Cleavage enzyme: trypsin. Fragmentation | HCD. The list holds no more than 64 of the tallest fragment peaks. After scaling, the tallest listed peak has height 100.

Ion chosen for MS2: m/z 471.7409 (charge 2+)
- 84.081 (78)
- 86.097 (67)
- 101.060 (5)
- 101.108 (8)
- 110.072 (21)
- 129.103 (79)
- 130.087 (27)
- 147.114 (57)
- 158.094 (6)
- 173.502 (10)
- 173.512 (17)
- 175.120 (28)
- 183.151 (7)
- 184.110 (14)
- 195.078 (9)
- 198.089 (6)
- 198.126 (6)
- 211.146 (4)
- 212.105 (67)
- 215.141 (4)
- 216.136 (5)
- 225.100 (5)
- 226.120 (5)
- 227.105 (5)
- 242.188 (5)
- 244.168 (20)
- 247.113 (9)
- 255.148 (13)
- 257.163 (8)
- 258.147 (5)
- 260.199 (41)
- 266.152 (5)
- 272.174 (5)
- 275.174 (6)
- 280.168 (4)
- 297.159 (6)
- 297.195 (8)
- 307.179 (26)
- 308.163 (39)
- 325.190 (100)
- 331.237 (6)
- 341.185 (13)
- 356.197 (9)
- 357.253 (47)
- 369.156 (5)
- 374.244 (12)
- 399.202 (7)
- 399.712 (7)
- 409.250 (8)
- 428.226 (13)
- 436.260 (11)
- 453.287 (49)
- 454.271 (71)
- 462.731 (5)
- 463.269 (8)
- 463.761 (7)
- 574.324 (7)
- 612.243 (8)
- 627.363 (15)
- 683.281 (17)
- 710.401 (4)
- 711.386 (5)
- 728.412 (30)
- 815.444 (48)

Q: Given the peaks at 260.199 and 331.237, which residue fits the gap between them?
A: Gap 71.038: alanine (A), residue mass 71.037.

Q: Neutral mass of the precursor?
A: 941.467 Da, i.e. (m/z − 1.00728) × 2.

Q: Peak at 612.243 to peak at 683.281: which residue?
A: The spacing comes out at 71.038. That corresponds to alanine (A), residue mass 71.037.

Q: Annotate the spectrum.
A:
- 84.08: immonium K-NH3
- 86.10: immonium L/I
- 101.11: immonium K
- 110.07: immonium H
- 129.10: y1-H2O
- 130.09: y1-NH3
- 147.11: y1
- 242.19: y2-H2O
- 260.20: y2
- 331.24: y3
- 356.20: y6^2+
- 369.16: b4
- 399.71: y7^2+
- 428.23: y8^2+
- 462.73: p-H2O^2+
- 574.32: y5
- 612.24: b6
- 683.28: b7
- 711.39: y6

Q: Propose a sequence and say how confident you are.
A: SGSHQDAIK
Chance of being right: 99%

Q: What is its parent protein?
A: 2-isopropylmalate synthase 2, mitochondrial (LEU9, Q12166), residues 365 to 373 (shared; other genes: 1).

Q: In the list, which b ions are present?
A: b4, b6 and b7.